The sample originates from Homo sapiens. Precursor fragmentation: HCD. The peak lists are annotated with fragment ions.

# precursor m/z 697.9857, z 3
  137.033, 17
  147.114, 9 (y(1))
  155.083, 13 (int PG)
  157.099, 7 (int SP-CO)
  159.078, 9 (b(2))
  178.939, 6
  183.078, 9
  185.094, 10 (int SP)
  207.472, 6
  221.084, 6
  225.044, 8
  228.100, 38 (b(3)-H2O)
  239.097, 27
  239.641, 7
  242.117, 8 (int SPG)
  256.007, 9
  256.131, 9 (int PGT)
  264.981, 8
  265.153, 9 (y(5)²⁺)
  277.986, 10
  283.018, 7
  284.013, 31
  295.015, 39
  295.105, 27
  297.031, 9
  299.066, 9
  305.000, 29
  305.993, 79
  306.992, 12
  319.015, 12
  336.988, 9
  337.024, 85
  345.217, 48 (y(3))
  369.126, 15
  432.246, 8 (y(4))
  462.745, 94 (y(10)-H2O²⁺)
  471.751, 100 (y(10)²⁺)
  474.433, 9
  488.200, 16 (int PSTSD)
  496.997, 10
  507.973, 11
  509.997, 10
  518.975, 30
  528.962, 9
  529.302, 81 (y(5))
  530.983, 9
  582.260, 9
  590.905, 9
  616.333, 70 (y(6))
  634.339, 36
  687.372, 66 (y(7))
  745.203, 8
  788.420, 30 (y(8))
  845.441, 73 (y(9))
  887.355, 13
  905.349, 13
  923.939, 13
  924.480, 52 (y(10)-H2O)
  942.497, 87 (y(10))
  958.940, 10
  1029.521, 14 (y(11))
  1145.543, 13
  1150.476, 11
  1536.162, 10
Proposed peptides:
* ASSPSTSDGGTDSPGTASPSPTK | 99%
Molecular formula: C83H134N24O39; Share of listed intensity explained: 55%; Protein: BTB/POZ domain-containing protein KCTD3 (KCTD3, Q9Y597); Residues: 774-796; Measured neutral mass: 2090.935 Da; Order not shown by the fragments: A1-S2, S3-D12, P21-T22